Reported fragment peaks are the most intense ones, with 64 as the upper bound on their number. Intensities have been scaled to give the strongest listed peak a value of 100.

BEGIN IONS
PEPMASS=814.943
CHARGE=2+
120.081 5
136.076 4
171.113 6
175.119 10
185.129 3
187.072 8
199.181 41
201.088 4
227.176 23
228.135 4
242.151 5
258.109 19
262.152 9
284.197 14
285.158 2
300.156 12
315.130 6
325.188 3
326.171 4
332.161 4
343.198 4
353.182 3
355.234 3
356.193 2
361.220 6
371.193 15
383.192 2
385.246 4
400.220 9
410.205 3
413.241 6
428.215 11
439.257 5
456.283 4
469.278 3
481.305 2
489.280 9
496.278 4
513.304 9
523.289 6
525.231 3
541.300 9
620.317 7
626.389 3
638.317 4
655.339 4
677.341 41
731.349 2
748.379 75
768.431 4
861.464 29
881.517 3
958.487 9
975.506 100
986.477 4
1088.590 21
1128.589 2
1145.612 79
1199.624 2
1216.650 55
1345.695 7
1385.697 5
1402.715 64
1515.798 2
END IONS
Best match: ILGEAGINIAGMQVSR (0.99)
Modified residues: none
Chemical formula: C69H121N21O22S
Share of listed intensity explained: 89%
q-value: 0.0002
Protein's organism: Streptomyces rimosus
Observed mass: 1627.871 Da
Ion assignments: {"y1": 175.119, "y2": 262.152, "y3": 361.220, "y4": 489.280, "y5": 620.317, "y6": 677.341, "y7": 748.379, "y8": 861.464, "y9": 975.506, "y10": 1088.590, "y11": 1145.612, "y12": 1216.650, "y13": 1345.695, "y14": 1402.715, "y15": 1515.798, "b2": 227.176, "b3": 284.197, "b4": 413.241, "b6": 541.300, "b8": 768.431, "b9": 881.517, "y7-NH3": 731.349, "y9-NH3": 958.487, "y11-NH3": 1128.589, "y12-NH3": 1199.624, "y14-NH3": 1385.697, "b6-H2O": 523.289, "a2": 199.181, "a4": 385.246, "a6": 513.304, "int LG": 171.113, "int IA": 185.129, "int GE": 187.072, "int EA": 201.088, "int IN": 228.135, "int AGI": 242.151, "int GEA": 258.109, "int GIN": 285.158, "int LGE": 300.156, "int GEAG": 315.130, "int AGIN": 356.193, "int LGEA": 371.193}

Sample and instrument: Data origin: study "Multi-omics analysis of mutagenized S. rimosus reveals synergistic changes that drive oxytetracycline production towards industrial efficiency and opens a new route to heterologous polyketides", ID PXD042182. Source organism: Streptomyces rimosus subsp. rimosus. Conditions of this sample: material: cells. Digestion of the proteins employed trypsin. The data come from Q Exactive HF. The peak lists were processed by MaxQuant, which moves fragments of known charge to their 1+ m/z.